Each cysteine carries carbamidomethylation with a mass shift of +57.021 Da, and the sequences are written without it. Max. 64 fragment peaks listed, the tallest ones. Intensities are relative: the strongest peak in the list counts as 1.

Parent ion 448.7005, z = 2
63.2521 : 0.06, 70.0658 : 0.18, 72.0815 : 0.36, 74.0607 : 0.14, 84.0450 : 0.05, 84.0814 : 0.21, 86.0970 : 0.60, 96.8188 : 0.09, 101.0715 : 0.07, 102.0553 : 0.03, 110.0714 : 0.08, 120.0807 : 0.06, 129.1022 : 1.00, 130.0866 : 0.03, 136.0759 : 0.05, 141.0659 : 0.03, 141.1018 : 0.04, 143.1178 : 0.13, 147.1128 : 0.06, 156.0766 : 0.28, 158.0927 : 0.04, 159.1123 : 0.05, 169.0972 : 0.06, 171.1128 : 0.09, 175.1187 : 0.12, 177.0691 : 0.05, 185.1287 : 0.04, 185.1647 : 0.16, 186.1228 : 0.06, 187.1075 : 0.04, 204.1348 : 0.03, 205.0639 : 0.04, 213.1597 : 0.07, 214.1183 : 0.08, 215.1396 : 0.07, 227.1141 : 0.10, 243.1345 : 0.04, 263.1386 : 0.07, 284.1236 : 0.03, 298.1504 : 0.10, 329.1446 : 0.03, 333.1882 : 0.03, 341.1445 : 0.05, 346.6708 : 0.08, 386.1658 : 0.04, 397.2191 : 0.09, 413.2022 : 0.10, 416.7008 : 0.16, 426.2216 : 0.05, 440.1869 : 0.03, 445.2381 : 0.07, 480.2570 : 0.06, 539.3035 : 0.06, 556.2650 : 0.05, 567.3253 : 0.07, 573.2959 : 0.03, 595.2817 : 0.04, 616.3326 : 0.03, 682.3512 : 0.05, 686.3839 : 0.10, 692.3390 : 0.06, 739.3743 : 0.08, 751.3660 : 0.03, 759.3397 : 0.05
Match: M[Oxidation]GPDFSAR - fairly confident
Mods: oxidation on M1
Chemical formula: C37H57N11O13S
Matched intensity: 16%
Bonds covered: 5 of 7
Annotated peaks:
| m/z | ion |
|---|---|
| 175.1187 | y1 |
| 333.1882 | y3 |
| 480.2570 | y4 |
| 595.2817 | y5 |
| 692.3390 | y6 |
| 346.6708 | y6²⁺ |
| 205.0639 | b2 |
| 158.0927 | y1-NH3 |
| 141.0659 | b2-CH4SO |
| 177.0691 | a2 |
| 416.7008 | precursor-CH4SO²⁺ |
| 440.1869 | precursor-NH3²⁺ |
| 70.0658 | imm P |
| 120.0807 | imm F |

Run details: Conditions of this sample: organism: Synechococcus; treatment: cyanophage infection. Digested with trypsin. How were the spectra acquired? On Q Exactive, using HCD.